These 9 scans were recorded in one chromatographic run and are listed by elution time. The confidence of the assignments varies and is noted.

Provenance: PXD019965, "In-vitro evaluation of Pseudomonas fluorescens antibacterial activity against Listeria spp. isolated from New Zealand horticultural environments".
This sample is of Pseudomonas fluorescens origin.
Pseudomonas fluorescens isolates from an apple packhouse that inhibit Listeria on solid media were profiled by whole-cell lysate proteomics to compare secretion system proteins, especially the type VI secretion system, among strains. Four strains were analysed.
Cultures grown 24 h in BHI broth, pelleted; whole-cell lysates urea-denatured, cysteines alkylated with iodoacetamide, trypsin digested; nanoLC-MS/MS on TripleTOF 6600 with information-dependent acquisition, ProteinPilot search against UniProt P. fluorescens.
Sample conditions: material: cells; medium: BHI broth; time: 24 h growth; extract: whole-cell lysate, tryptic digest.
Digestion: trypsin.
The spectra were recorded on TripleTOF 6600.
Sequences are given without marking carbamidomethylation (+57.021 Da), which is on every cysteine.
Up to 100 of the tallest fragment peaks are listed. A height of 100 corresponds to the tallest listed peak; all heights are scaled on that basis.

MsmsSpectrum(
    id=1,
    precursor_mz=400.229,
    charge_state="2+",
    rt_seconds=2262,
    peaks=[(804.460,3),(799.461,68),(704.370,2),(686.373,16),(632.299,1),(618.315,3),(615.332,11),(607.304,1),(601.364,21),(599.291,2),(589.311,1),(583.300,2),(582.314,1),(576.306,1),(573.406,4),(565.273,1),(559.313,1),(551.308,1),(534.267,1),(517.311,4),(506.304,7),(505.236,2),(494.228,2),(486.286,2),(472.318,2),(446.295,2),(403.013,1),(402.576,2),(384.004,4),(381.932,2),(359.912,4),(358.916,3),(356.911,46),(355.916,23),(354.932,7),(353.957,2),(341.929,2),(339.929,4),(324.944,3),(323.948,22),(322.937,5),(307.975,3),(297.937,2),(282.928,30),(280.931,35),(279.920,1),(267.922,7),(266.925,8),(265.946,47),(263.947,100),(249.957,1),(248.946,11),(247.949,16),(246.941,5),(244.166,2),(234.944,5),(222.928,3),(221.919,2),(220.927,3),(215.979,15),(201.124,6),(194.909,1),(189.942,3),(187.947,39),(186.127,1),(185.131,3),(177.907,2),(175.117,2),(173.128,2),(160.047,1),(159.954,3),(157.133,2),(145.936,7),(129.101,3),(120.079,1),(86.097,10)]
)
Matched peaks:
ion	m/z
immonium L/I	86.097
y1-H2O	129.101
a2	157.133
b2	185.131
y2	244.166
y4	486.286
y5	615.332
y6	686.373
precursor	799.461
Top candidate: LAELEPK
Confidence: likely
Close rivals: IAELEPK - long shot

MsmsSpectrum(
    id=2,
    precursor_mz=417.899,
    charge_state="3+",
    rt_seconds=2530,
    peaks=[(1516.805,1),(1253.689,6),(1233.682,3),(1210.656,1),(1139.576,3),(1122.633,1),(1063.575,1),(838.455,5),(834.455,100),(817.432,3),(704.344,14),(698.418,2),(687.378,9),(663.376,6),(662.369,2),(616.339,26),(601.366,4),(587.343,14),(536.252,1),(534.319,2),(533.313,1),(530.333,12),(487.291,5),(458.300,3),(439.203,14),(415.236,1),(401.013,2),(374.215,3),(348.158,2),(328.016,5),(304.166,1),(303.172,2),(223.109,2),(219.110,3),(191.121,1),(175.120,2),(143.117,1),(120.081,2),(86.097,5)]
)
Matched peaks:
ion	m/z
immonium L/I	86.097
y1	175.120
y2	304.166
b4-H2O	439.203
y4	530.333
y9++	533.313
b5-H2O	536.252
y5	601.366
y6	698.418
b7-H2O	704.344
b8-H2O	817.432
y10	1122.633
Top candidate: EGNRPPALIER
Confidence: near certain
Close rivals: none close
Chemical formula: C53H90N18O17
Calculated mass: 1250.6731 Da
Matched intensity: 22%
Apparently also in the isolation window: FAELAGAR, 2+, precursor 417.73. Ions: b3 348.158, y4 374.215, y6 616.339, y7 687.378

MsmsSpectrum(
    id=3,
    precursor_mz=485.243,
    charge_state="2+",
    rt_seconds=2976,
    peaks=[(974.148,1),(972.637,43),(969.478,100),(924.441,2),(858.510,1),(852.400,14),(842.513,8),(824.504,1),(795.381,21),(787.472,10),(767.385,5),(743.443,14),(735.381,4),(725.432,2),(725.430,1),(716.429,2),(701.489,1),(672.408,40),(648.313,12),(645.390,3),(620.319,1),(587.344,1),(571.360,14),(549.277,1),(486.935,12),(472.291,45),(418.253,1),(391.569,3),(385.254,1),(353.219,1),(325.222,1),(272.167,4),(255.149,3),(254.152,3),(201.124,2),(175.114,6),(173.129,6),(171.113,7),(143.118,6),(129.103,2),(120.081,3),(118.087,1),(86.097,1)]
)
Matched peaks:
ion	m/z
y1	118.087
immonium F	120.081
a5	620.319
b5	648.313
y6	735.381
a6	767.385
b6	795.381
b7	852.400
precursor	969.478
Top candidate: AYREQFGV
Confidence: very likely
Close rivals: none close
Chemical formula: C44H64N12O13
Calculated mass: 968.4716 Da
Matched intensity: 39%

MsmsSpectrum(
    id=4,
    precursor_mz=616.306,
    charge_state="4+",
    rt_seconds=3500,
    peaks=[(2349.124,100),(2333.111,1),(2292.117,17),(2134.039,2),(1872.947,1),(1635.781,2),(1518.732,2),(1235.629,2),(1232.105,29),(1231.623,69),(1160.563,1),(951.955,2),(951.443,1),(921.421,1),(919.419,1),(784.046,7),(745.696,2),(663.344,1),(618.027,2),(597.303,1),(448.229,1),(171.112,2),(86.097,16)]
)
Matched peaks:
ion	m/z
immonium L/I	86.097
b2	171.112
y4	448.229
y19+++	745.696
y8	919.419
y16	1872.947
y18	2134.039
y20	2292.117
y21	2349.124
Top candidate: IGGTFNSITRPENRPMQDAAMR
Confidence: very likely
Close rivals: none close
Chemical formula: C102H168N34O33S2
Calculated mass: 2461.1954 Da
Matched intensity: 54%

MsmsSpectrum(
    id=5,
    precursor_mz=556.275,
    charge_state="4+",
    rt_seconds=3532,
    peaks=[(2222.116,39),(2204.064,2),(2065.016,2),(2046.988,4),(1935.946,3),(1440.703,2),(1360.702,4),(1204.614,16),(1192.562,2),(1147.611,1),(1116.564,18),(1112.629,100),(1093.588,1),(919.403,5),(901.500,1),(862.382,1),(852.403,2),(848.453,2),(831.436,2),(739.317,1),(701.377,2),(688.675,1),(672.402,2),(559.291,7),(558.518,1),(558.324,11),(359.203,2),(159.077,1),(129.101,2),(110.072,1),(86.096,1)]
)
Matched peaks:
ion	m/z
immonium L/I	86.096
immonium H	110.072
y1-H2O	129.101
b2	159.077
y19+++	688.675
y7	831.436
b8	862.382
b9	919.403
y11	1204.614
y13	1360.702
y18	1935.946
y19-NH3	2046.988
Top candidate: GTQFHAGYGVGMGKDHTLFAK
Confidence: very likely
Close rivals: none close
Chemical formula: C100H148N28O28S
Calculated mass: 2221.0739 Da
Matched intensity: 17%

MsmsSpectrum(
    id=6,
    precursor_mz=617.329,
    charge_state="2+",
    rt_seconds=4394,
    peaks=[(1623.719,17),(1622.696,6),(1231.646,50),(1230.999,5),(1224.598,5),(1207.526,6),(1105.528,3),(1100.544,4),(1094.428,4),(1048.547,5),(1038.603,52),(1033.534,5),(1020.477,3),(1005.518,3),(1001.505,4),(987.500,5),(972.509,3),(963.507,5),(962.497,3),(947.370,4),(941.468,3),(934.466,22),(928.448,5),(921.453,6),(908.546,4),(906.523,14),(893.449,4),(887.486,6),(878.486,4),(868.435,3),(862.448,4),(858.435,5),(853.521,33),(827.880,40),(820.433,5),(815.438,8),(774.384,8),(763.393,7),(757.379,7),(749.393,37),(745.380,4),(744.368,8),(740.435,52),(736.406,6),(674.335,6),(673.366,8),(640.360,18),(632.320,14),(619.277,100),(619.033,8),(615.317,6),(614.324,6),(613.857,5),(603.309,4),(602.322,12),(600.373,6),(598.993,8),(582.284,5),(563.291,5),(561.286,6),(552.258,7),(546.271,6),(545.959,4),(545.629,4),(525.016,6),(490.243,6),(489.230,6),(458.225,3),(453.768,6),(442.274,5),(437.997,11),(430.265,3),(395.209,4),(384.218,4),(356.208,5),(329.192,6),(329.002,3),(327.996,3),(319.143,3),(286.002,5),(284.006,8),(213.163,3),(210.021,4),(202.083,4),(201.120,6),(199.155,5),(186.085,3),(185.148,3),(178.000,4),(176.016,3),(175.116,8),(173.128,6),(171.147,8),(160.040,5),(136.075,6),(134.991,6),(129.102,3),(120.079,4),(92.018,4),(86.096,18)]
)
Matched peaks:
ion	m/z
immonium L/I	86.096
immonium F	120.079
a2	173.128
y1	175.116
b2	201.120
y4	489.230
y5	602.322
b6-H2O	614.324
b6-NH3	615.317
y6	673.366
y7	820.433
y8	934.466
y9	1033.534
Top candidate: SLVNFAIGEQR
Confidence: very likely
Close rivals: none close
Chemical formula: C54H88N16O17
Calculated mass: 1232.6513 Da
Matched intensity: 12%

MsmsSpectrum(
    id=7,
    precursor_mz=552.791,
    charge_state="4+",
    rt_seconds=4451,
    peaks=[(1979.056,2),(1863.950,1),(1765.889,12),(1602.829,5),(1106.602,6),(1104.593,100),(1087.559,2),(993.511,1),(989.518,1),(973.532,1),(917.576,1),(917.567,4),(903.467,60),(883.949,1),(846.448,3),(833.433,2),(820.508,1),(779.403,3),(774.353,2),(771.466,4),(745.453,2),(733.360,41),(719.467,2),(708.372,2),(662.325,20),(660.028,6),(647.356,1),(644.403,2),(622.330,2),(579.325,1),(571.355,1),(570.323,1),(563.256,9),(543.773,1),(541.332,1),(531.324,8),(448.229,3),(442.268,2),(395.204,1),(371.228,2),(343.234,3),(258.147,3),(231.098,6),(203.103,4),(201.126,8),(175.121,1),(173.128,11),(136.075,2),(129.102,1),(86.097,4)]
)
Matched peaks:
ion	m/z
immonium L/I	86.097
y1-H2O	129.102
immonium Y	136.075
a2	203.103
b2	231.098
y4	531.324
y16+++	622.330
y5	644.403
y17+++	660.028
b14-NH3++	774.353
y8	973.532
y17++	989.518
y14	1602.829
y15	1765.889
Top candidate: TEIVYSADDKLDDVILDRK
Confidence: very likely
Close rivals: none close
Chemical formula: C96H158N24O35
Calculated mass: 2207.1321 Da
Matched intensity: 15%

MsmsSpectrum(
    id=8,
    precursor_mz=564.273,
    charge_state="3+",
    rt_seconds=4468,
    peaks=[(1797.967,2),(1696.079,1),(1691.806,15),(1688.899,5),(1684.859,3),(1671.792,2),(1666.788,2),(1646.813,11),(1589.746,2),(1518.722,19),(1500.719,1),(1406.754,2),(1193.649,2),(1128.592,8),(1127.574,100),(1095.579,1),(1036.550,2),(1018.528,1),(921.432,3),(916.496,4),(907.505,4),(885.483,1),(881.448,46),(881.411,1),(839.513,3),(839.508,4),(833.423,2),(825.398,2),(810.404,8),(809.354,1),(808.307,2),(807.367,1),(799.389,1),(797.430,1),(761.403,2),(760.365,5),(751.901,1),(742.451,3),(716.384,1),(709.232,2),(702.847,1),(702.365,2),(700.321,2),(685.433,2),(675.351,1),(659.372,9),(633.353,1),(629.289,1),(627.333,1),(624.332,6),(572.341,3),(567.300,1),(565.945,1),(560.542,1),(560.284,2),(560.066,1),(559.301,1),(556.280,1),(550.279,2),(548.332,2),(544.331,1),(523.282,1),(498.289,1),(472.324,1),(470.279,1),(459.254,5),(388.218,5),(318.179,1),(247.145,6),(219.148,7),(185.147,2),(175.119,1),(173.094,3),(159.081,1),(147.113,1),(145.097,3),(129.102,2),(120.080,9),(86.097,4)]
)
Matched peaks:
ion	m/z
immonium L/I	86.097
immonium F	120.080
a2	145.097
b2	173.094
y1	175.119
y6	659.372
y8	907.505
y9-H2O	1018.528
y9	1036.550
y13-H2O	1500.719
y13	1518.722
y14	1589.746
Top candidate: TADGFYEFTDIAGKR
Confidence: very likely
Close rivals: none close
Chemical formula: C76H111N19O25
Calculated mass: 1689.7999 Da
Matched intensity: 16%

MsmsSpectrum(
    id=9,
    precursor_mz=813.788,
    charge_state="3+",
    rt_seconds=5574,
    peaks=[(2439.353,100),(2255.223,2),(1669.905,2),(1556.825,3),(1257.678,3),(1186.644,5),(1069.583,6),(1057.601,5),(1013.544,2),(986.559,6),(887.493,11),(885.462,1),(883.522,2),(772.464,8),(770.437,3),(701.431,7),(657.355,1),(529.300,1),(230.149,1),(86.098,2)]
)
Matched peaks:
ion	m/z
immonium L/I	86.098
internal TK	230.149
b5	529.300
b6	657.355
y6	701.431
b7	770.437
y7	772.464
b8	883.522
y8	887.493
y9	986.559
y19++	1013.544
y10	1057.601
b10	1069.583
y11	1186.644
y12	1257.678
y15	1556.825
y16	1669.905
y21	2255.223
precursor	2439.353
Top candidate: AITKDQLIADLAEAVDAPKTTVR
Confidence: likely
Close rivals: ALTKDQLIADLAEAVDAPKTTVR - long shot